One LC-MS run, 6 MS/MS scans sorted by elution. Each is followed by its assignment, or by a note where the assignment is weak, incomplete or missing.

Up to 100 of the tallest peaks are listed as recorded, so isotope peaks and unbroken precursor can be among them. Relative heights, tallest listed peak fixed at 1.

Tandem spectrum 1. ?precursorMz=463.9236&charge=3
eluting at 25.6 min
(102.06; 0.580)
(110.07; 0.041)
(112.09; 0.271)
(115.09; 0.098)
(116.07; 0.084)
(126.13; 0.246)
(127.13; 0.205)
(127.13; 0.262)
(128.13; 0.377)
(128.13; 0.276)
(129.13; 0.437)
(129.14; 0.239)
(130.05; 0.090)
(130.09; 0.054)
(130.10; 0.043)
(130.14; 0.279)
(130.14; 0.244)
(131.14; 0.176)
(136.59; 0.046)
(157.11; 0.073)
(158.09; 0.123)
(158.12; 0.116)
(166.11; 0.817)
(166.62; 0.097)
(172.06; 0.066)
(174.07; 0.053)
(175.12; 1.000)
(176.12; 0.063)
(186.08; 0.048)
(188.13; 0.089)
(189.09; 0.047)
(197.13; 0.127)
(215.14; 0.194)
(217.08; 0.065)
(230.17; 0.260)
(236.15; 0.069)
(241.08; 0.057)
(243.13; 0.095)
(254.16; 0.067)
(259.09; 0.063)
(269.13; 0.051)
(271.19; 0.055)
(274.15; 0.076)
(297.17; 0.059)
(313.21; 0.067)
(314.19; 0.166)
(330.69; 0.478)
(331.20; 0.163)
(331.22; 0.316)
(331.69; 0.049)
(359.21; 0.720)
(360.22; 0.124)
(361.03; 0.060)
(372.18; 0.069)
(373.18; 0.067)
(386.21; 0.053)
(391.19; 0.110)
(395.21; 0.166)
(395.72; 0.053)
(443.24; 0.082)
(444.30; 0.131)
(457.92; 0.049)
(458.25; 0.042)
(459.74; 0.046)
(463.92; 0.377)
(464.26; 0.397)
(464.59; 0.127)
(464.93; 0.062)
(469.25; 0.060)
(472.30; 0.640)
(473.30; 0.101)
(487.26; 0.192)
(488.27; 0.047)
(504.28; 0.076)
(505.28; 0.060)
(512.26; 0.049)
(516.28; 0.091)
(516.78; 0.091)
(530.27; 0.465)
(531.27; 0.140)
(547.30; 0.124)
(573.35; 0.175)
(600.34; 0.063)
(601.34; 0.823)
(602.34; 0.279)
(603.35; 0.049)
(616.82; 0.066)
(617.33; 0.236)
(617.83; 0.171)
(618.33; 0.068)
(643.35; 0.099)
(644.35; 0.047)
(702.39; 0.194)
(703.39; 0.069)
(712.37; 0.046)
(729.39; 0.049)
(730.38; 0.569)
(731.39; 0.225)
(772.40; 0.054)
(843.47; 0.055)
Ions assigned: none
Proposed sequence: no reliable match

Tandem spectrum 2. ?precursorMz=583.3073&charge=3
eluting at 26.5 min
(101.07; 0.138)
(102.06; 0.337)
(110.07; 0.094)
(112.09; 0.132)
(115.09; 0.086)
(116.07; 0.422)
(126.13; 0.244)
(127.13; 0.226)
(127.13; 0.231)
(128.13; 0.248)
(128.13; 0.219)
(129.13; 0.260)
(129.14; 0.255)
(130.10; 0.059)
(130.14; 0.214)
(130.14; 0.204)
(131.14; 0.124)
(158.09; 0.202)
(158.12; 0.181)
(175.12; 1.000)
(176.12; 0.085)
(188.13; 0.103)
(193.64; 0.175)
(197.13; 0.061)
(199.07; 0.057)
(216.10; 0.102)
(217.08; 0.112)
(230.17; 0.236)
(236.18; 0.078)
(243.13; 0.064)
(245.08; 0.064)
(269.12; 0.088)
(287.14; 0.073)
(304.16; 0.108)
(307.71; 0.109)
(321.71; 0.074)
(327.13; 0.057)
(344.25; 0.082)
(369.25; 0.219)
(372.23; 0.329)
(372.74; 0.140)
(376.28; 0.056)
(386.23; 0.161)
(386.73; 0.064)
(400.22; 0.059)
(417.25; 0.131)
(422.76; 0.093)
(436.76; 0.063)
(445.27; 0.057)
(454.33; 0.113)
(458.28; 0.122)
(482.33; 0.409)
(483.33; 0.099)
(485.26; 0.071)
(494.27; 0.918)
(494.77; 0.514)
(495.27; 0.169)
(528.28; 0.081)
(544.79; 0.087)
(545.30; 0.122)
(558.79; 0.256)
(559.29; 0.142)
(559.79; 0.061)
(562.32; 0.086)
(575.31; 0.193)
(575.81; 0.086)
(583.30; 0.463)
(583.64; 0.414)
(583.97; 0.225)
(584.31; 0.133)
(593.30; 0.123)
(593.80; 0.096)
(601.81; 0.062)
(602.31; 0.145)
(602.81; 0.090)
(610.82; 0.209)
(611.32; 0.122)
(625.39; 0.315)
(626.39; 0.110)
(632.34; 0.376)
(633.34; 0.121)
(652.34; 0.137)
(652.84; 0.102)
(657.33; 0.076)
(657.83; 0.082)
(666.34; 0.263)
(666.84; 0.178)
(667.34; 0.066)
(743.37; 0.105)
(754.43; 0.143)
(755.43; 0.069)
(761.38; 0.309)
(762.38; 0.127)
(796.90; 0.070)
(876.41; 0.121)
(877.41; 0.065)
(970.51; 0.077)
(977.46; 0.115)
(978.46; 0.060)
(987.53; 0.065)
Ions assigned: 101.07 (imm Q) | 102.06 (imm E) | 112.09 (imm R-NH3) | 126.13 (reporter ion) | 127.13 (reporter ion) | 127.13 (reporter ion) | 128.13 (reporter ion) | 128.13 (reporter ion) | 129.13 (reporter ion) | 129.14 (reporter ion) | 130.14 (reporter ion) | 130.14 (reporter ion) | 131.14 (reporter ion) | 158.09 (y1-NH3) | 175.12 (y1) | 176.12 (y1 isotope) | 193.64 (b1++) | 199.07 (int(TD-H2O)) | 216.10 (int(SQ)) | 217.08 (int(TD)) | 230.17 (whole tag) | 243.13 (int(LE)) | 245.08 (int(DE)) | 287.14 (y2-NH3) | 304.16 (y2) | 321.71 (b3++) | 386.23 (b4++) | 386.73 (b4++ isotope) | 400.22 (y3-NH3) | 417.25 (y3) | 436.76 (b5++) | 482.33 (b2-NH3) | 483.33 (b2-NH3 isotope) | 485.26 (b6-H2O++) | 494.27 (b6++) | 494.77 (b6++ isotope) | 495.27 (b6++ 2nd isotope) | 528.28 (y4-NH3) | 545.30 (y4) | 558.79 (b7++) | 559.29 (b7++ isotope) | 559.79 (b7++ 2nd isotope) | 583.30 (p+++) | 583.64 (p+++ isotope) | 583.97 (p+++ 2nd isotope) | 584.31 (p+++ 3rd isotope) | 593.30 (b8-H2O++) | 593.80 (b8-H2O++ isotope) | 602.31 (b8++) | 602.81 (b8++ isotope) | 625.39 (b3-NH3) | 626.39 (b3-NH3 isotope) | 632.34 (y5) | 633.34 (y5 isotope) | 657.33 (b9-H2O++) | 657.83 (b9-H2O++ isotope) | 666.34 (b9++) | 666.84 (b9++ isotope) | 667.34 (b9++ 2nd isotope) | 743.37 (y6-H2O) | 754.43 (b4-NH3) | 755.43 (b4-NH3 isotope) | 761.38 (y6) | 762.38 (y6 isotope) | 876.41 (y7) | 877.41 (y7 isotope) | 970.51 (b6-NH3) | 977.46 (y8) | 978.46 (y8 isotope) | 987.53 (b6)
Proposed sequence: (+229.16)-RLE(+14.02)ETDESQLER 90%

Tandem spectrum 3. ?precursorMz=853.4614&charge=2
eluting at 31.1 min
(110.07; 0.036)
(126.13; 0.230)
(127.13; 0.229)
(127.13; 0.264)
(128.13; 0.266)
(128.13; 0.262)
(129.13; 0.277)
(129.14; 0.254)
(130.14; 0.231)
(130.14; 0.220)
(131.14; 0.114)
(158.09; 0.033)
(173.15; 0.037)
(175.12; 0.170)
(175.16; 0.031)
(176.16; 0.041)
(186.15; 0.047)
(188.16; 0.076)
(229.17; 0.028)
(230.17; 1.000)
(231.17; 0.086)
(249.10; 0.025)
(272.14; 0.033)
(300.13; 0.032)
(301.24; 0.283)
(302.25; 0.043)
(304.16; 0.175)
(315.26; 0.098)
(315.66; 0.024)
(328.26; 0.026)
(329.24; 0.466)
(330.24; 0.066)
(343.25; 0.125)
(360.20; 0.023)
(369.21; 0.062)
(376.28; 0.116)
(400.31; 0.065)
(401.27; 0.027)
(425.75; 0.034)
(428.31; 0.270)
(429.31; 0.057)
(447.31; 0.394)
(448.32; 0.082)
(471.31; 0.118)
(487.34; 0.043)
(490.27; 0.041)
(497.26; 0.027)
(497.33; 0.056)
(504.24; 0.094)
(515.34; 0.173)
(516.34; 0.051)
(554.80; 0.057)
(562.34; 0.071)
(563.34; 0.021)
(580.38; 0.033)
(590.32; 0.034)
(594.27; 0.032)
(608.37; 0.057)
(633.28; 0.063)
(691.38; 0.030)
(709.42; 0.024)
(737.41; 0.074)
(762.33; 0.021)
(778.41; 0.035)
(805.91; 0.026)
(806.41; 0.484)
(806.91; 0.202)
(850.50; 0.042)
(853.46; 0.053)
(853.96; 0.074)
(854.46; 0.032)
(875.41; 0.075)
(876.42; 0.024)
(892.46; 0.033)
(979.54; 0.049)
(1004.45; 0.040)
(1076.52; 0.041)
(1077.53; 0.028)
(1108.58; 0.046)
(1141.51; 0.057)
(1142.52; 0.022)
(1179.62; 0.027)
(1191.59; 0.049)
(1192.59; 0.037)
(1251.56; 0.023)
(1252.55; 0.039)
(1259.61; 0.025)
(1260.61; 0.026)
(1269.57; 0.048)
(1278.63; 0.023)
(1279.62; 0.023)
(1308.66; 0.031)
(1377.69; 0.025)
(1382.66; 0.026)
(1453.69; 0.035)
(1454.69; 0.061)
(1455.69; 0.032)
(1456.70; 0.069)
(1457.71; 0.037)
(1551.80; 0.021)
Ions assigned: 126.13 (reporter ion) | 127.13 (reporter ion) | 127.13 (reporter ion) | 128.13 (reporter ion) | 128.13 (reporter ion) | 129.13 (reporter ion) | 129.14 (reporter ion) | 130.14 (reporter ion) | 130.14 (reporter ion) | 131.14 (reporter ion) | 230.17 (whole tag) | 231.17 (whole tag isotope) | 301.24 (a1) | 302.25 (a1 isotope) | 329.24 (b1) | 330.24 (b1 isotope) | 376.28 (y1) | 400.31 (a2) | 428.31 (b2) | 429.31 (b2 isotope) | 447.31 (y2) | 448.32 (y2 isotope) | 487.34 (a3) | 497.33 (b3-H2O) | 515.34 (b3) | 516.34 (b3 isotope) | 562.34 (y3) | 563.34 (y3 isotope) | 691.38 (y4) | 778.41 (y5) | 853.46 (p++) | 853.96 (p++ isotope) | 854.46 (p++ 2nd isotope) | 892.46 (y6) | 1076.52 (y7-H2O) | 1077.53 (y7-H2O isotope) | 1191.59 (y8) | 1192.59 (y8 isotope) | 1259.61 (b9) | 1260.61 (y9-H2O) | 1278.63 (y9) | 1377.69 (y10)
Proposed sequence: (+229.16)-VVSPW(+15.99)NSEDAK(+229.16) 60% / (+229.16)-VVSP(+15.99)WNSEDAK(+229.16) 15%

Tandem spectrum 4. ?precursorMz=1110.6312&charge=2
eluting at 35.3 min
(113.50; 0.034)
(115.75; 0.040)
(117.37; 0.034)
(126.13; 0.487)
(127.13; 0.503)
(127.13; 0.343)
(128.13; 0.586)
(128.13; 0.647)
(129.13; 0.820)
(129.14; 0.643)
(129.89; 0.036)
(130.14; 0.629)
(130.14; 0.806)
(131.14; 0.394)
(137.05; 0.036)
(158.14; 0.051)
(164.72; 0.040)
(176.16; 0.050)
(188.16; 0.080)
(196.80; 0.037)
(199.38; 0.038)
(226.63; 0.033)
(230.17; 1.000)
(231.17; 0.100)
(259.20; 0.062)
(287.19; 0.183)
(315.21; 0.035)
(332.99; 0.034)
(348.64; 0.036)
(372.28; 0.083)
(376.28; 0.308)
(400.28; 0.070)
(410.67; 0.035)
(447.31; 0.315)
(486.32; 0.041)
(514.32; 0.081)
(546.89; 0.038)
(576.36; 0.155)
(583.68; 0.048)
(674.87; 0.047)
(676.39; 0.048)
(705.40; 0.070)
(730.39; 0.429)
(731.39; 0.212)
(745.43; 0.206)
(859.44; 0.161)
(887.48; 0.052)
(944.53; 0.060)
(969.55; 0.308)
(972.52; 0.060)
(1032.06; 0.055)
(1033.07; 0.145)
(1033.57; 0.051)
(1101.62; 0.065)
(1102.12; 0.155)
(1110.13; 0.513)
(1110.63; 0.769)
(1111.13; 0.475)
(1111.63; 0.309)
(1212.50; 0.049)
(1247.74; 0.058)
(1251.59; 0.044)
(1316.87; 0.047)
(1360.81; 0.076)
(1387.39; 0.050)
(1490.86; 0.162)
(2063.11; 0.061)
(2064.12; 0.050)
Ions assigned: 126.13 (reporter ion) | 127.13 (reporter ion) | 127.13 (reporter ion) | 128.13 (reporter ion) | 128.13 (reporter ion) | 129.13 (reporter ion) | 129.14 (reporter ion) | 130.14 (reporter ion) | 130.14 (reporter ion) | 131.14 (reporter ion) | 230.17 (whole tag) | 231.17 (whole tag isotope) | 259.20 (a1) | 287.19 (b1) | 372.28 (a2) | 376.28 (y1) | 400.28 (b2) | 447.31 (y2) | 486.32 (a3) | 514.32 (b3) | 576.36 (y3) | 705.40 (y4) | 730.39 (b5) | 731.39 (b5 isotope) | 745.43 (y9++) | 859.44 (b6) | 944.53 (a7) | 972.52 (b7) | 1101.62 (p-NH3++) | 1102.12 (p-NH3++ isotope) | 1110.13 (p++) | 1110.63 (p++ isotope) | 1111.13 (p++ 2nd isotope) | 1111.63 (p++ 3rd isotope) | 1247.74 (y7) | 1360.81 (y8)
Proposed sequence: (+229.16)-GLNTDELGQK(+229.16)EEAK(+229.16) via the M+1 peak 99%

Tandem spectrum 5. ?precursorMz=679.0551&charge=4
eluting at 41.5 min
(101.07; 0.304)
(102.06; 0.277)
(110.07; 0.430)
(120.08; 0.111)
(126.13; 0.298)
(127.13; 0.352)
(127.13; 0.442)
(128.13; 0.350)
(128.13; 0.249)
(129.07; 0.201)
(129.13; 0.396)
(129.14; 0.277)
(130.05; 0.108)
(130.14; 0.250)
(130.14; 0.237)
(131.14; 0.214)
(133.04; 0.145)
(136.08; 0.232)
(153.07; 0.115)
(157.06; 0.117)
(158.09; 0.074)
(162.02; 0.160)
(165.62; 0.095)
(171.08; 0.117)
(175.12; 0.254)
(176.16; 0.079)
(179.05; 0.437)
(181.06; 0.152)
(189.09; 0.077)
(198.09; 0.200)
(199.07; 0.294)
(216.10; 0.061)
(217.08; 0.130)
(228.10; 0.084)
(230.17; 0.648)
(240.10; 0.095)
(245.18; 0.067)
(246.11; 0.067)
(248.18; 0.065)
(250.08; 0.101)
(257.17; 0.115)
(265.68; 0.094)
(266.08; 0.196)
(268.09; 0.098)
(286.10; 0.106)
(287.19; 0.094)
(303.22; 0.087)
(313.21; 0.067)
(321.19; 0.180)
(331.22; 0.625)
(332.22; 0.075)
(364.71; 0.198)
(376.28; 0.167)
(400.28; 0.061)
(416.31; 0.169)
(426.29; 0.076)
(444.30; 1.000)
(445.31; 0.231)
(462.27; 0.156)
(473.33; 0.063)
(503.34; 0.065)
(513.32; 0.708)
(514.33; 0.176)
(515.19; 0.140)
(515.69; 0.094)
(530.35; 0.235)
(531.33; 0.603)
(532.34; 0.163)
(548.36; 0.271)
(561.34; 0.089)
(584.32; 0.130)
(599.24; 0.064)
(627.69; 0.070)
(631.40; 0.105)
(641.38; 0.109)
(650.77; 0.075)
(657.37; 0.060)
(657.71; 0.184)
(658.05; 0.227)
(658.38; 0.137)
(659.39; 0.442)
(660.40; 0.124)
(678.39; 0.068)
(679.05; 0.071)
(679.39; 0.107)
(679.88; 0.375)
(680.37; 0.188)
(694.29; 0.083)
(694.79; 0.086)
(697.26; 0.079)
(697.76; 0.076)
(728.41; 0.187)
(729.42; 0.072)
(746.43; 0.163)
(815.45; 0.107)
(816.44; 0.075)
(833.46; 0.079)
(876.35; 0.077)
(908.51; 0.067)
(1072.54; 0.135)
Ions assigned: 101.07 (imm Q) | 102.06 (imm E) | 110.07 (imm H) | 126.13 (reporter ion) | 127.13 (reporter ion) | 127.13 (reporter ion) | 128.13 (reporter ion) | 128.13 (reporter ion) | 129.13 (reporter ion) | 129.14 (reporter ion) | 130.14 (reporter ion) | 130.14 (reporter ion) | 131.14 (reporter ion) | 133.04 (imm C(cam)) | 179.05 (y1) | 228.10 (int(SGT-H2O)) | 230.17 (whole tag) | 246.11 (int(SGT)) | 266.08 (y2) | 303.22 (a1) | 331.22 (b1) | 332.22 (b1 isotope) | 416.31 (a2) | 426.29 (b2-H2O) | 444.30 (b2) | 445.31 (b2 isotope) | 503.34 (a3) | 513.32 (b3-H2O) | 514.33 (b3-H2O isotope) | 531.33 (b3) | 532.34 (b3 isotope) | 631.40 (a4) | 641.38 (b4-H2O) | 659.39 (b4) | 660.40 (b4 isotope) | 679.05 (p++++) | 697.26 (y13++) | 697.76 (y13++ isotope) | 728.41 (b5-H2O) | 729.42 (b5-H2O isotope) | 746.43 (b5) | 815.45 (b6-H2O) | 816.44 (b6-H2O isotope) | 833.46 (b6) | 876.35 (y17++)
Proposed sequence: (+229.16)-TLSQSSESGTLPSGPPGHTMEVSC(+57.02) + a calcium ion in place of two protons (+37.947 Da) (site open) 40%

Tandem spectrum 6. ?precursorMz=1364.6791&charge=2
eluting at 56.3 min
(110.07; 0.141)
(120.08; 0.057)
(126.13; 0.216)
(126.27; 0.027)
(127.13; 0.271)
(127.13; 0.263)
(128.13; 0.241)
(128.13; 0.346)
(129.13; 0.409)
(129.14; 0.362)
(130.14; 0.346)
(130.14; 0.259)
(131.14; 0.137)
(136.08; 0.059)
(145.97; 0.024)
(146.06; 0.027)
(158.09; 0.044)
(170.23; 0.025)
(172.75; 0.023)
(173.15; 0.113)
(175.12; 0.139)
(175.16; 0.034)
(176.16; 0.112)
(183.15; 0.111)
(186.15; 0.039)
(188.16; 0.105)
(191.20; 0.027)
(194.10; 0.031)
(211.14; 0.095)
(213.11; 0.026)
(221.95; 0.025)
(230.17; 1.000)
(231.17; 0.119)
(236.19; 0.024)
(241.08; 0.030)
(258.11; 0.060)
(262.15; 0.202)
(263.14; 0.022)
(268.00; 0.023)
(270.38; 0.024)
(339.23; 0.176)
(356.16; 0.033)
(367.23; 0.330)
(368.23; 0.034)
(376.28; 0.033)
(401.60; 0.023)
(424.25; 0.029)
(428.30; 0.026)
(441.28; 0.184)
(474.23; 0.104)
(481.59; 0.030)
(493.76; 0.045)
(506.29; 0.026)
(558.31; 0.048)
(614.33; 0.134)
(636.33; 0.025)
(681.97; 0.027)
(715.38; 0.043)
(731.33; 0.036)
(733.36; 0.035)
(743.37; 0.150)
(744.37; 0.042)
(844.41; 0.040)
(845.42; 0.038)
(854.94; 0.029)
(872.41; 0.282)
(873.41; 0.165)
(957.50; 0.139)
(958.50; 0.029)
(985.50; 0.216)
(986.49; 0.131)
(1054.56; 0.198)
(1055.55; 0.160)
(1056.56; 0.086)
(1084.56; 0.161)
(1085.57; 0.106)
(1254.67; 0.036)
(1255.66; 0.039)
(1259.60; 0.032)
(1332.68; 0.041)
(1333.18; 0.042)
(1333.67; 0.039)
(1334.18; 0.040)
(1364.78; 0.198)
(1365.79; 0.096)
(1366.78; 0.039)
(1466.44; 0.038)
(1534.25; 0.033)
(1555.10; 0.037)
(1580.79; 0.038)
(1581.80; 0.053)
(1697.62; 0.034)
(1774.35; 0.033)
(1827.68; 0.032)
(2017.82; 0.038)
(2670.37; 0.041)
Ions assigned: 110.07 (imm H) | 126.13 (reporter ion) | 127.13 (reporter ion) | 127.13 (reporter ion) | 128.13 (reporter ion) | 128.13 (reporter ion) | 129.13 (reporter ion) | 129.14 (reporter ion) | 130.14 (reporter ion) | 130.14 (reporter ion) | 131.14 (reporter ion) | 136.08 (imm Y) | 158.09 (y1-NH3) | 175.12 (y1) | 230.17 (whole tag) | 231.17 (whole tag isotope) | 262.15 (y2) | 339.23 (a1) | 367.23 (b1) | 368.23 (b1 isotope) | 424.25 (b2) | 474.23 (y4-CH4SO) | 614.33 (b3) | 715.38 (a4) | 731.33 (y6-CH4SO) | 743.37 (b4) | 744.37 (b4 isotope) | 844.41 (a5) | 845.42 (a5 isotope) | 872.41 (b5) | 873.41 (b5 isotope) | 957.50 (a6) | 958.50 (a6 isotope) | 985.50 (b6) | 986.49 (b6 isotope) | 1054.56 (y9-CH4SO) | 1055.55 (y9-CH4SO isotope) | 1056.56 (a7) | 1084.56 (b7) | 1085.57 (b7 isotope) | 1254.67 (y11-CH4SO) | 1255.66 (y11-CH4SO isotope) | 1332.68 (p-CH4SO++) | 1333.18 (p-CH4SO++ isotope) | 1333.67 (p-CH4SO++ 2nd isotope) | 1334.18 (p-CH4SO++ 3rd isotope) | 1580.79 (y13-CH4SO) | 1581.80 (y13-CH4SO isotope)
Proposed sequence: (+229.16)-HGW(+3.99)EELVYYTVPLIQEM(+15.99)ESR 35% / (+229.16)-HGW(+3.99)EELVYYTVP(+15.99)LIQEMESR 5%

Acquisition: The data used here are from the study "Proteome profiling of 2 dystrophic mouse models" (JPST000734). Origin (species): Mus musculus. Sample conditions: strain: C57BL/6 background; material: tibialis anterior muscle; health: mixed: healthy and Duchenne muscular dystrophy models; multiplexed genotypes: wild type, mdx, mdx52 (3 mice each); fraction: IEF fraction 45. The digest was prepared with trypsin. MS instrument: Q Exactive | fragmentation: HCD.